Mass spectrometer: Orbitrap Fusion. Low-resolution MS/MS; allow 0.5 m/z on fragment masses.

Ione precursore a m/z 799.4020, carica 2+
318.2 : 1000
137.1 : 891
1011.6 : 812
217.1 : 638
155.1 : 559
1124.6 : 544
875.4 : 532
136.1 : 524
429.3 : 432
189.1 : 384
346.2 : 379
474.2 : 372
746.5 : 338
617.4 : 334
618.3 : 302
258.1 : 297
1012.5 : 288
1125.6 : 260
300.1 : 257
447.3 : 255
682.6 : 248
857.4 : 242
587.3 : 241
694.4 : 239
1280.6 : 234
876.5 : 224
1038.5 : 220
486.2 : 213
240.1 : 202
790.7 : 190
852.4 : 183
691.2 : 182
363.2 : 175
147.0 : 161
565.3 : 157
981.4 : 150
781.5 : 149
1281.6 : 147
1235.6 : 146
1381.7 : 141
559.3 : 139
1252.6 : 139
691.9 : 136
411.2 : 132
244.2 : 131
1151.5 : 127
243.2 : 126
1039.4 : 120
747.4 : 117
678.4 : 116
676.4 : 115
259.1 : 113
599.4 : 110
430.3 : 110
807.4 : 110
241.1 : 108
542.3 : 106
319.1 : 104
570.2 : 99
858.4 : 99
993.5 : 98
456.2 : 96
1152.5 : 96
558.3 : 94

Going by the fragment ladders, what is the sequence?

Neutral mass 1596.789 Da (precursor m/z 799.4020, 2+).

y fragments, read from the C-terminus, starting with one water and one proton (19.018):
y 155.1: +136.1 = an unassigned stretch
y 447.3: +292.2 = a gap that could be E + Y
y 617.4: +170.1 = a gap that could be A + V, or G + L/I
y 746.5: +129.1 = E
y 875.4: +128.9 = E
y 1011.6: +136.2 = an unassigned stretch
y 1124.6: +113.0 = L/I
y 1252.6: +128.0 = K/Q
y 1381.7: +129.1 = E
From the last y ion to the intact peptide (MH+): 216.1 = a gap that could be D + T, or E + S

b series read N-terminus first; origin at a proton (1.007):
b2 217.1: +216.1 = a gap that could be D + T, or E + S
b3 346.2: +129.1 = E
b4 474.2: +128.0 = K/Q
b5 587.3: +113.1 = L/I
b7 852.4: +265.1 = a gap that could be H + K/Q
b8 981.4: +129.0 = E
b9 1038.5: +57.1 = G
b10 1151.5: +113.0 = L/I
b11 1280.6: +129.1 = E
From the final b ion to the whole peptide (MH+ minus water): 299.2 = a gap that could be L/I + W

Across the two ladders, b 1280.6 to the complement of y 155.1: 163.1 = Y

That gives {216.1}E(K/Q)L{136.2}EEGLEY{136.1}; these steps do not settle the rest. Any L could be I.

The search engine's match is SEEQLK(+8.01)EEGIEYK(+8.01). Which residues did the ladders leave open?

216.1 Da is SE, whose residues add up to 216.075.
136.2 Da is K(+8.01), whose residues add up to 136.109.
136.1 Da is K(+8.01), whose residues add up to 136.109.
The peptide's calculated mass is 1596.785 Da.

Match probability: 0.99
Assignments: 136.1 -> immonium Y; 137.1 -> y(1)-H2O; 155.1 -> y(1); 189.1 -> a(2); 217.1 -> b(2); 300.1 -> y(2)-H2O; 318.2 -> y(2) or a(3); 346.2 -> b(3); 429.3 -> y(3)-H2O or y(7)-H2O^2+; 447.3 -> y(3); 456.2 -> b(4)-H2O; 474.2 -> b(4); 542.3 -> y(4)-H2O; 559.3 -> a(5); 570.2 -> b(5)-NH3; 587.3 -> b(5); 599.4 -> y(5)-H2O; 617.4 -> y(5); 682.6 -> y(11)-H2O^2+; 746.5 -> y(6); 747.4 -> y(6) isotope; 790.7 -> precursor-H2O^2+; 852.4 -> b(7); 857.4 -> y(7)-H2O; 875.4 -> y(7); 876.5 -> y(7) isotope; 981.4 -> b(8); 993.5 -> y(8)-H2O; 1011.6 -> y(8); 1012.5 -> y(8) isotope; 1038.5 -> b(9); 1039.4 -> b(9) isotope; 1124.6 -> y(9); 1125.6 -> y(9) isotope; 1151.5 -> b(10); 1152.5 -> b(10) isotope; 1235.6 -> y(10)-NH3; 1252.6 -> y(10); 1280.6 -> b(11); 1281.6 -> b(11) isotope; 1381.7 -> y(11)